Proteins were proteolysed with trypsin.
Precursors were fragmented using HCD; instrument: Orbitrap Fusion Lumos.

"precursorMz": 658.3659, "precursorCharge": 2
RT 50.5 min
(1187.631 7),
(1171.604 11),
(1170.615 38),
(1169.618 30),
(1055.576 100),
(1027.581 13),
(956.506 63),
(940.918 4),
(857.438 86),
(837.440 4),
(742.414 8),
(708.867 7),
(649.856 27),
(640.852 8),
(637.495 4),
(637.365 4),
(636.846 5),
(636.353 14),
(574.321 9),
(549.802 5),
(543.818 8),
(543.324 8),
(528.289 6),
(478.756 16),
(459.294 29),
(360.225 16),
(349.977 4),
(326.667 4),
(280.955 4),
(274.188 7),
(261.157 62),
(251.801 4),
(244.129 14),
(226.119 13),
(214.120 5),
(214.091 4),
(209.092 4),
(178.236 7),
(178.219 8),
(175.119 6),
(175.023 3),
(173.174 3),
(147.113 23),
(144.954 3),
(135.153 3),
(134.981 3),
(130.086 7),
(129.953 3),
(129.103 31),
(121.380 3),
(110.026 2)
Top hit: TERELLDVVNK
Posterior probability: 0.99
Molecular formula: C56H98N16O20; Calculated monoisotopic mass: 1314.7143 Da; Mass error: +2.2 ppm; Matched intensity: 78%; Measured neutral mass: 1314.717 Da
Peak labels: 129.103 (y1-H2O) | 130.086 (y1-NH3) | 147.113 (y1) | 214.120 (internal VN) | 244.129 (y2-NH3) | 261.157 (y2) | 360.225 (y3) | 459.294 (y4) | 478.756 (b8^2) | 528.289 (b9^2) | 543.324 (y9^2) | 574.321 (y5) | 649.856 (prec-NH3^2) | 742.414 (b6) | 857.438 (b7) | 956.506 (b8) | 1027.581 (a9) | 1055.576 (b9) | 1169.618 (b10) | 1170.615 (b10 13C)